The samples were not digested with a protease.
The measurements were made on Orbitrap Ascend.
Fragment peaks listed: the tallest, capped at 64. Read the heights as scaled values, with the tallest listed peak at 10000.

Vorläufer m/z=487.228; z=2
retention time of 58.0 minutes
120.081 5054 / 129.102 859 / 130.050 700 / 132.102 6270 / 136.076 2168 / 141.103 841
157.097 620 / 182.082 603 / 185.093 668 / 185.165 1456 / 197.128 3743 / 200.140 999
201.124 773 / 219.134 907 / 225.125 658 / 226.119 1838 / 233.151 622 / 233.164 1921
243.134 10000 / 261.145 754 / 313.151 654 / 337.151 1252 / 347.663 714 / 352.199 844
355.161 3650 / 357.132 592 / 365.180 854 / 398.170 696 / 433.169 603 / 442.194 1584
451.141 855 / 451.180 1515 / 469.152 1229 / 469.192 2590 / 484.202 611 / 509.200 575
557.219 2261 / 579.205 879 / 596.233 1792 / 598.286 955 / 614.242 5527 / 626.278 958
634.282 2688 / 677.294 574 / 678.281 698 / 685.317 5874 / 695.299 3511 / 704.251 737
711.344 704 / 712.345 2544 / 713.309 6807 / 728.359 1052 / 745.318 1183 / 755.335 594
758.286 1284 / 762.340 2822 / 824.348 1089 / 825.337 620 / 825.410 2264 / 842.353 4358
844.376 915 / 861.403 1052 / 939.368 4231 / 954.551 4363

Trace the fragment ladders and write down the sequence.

With m/z 487.228 and charge 2+, the precursor has a neutral mass of 972.441 Da.

The b ladder begins at 1.007 (a proton) and is read from the N-terminus:
b2 185.093: +184.086 = possibly P + S (order not shown)
b3 313.151: +128.058 = Q
b4 442.194: +129.043 = E
b5 557.219: +115.025 = D
b6 614.242: +57.023 = G
b7 713.309: +99.067 = V
b8 842.353: +129.044 = E
Interval from the last b ion to the full peptide (MH+ less H2O): 113.09 = L/I

The steps fix [184.086]QEDGVEL, where a mass stands for residues that they leave open. L is written for L/I.

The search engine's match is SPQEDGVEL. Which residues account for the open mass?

184.086 Da is SP, whose residues add up to 184.085.
Total: 972.440 Da calculated, 972.441 Da from the precursor.

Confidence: 99%
Marked peaks: 243.134 (y2-H2O) | 713.309 (b7) | 132.102 (y1) | 685.317 (a7) | 614.242 (b6) | 842.353 (b8) | 355.161 (PQE internal) | 695.299 (b7-H2O) | 557.219 (b5) | 596.233 (b6-H2O) | 442.194 (b4) | 337.151 (PQE-H2O internal) | 824.348 (b8-H2O) | 626.278 (PQEDGV internal) | 261.145 (y2) | 185.093 (b2) | 313.151 (b3) | 157.097 (a2)